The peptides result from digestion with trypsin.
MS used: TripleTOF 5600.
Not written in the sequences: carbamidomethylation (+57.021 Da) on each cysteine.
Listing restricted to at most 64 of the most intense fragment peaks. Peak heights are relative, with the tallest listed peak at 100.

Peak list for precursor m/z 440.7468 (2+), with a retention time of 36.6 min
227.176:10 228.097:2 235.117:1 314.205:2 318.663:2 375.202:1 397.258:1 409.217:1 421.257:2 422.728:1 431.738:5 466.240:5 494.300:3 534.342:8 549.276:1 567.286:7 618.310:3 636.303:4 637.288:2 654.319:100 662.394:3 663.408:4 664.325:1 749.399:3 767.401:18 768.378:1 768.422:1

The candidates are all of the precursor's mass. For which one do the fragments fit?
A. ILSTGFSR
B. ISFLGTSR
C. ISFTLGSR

ILSTGFSR, candidate A. Matched b and y ions by option: 7 for A, 1 for B and 1 for C.

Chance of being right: 99%
Interpreted peaks:
  227.18 b2
  314.21 b3
  375.20 y7-H2O(2+)
  409.22 y3
  431.74 p-H2O(2+)
  466.24 y4
  549.28 y5-H2O
  567.29 y5
  636.30 y6-H2O
  637.29 y6-NH3
  654.32 y6
  749.40 y7-H2O
  767.40 y7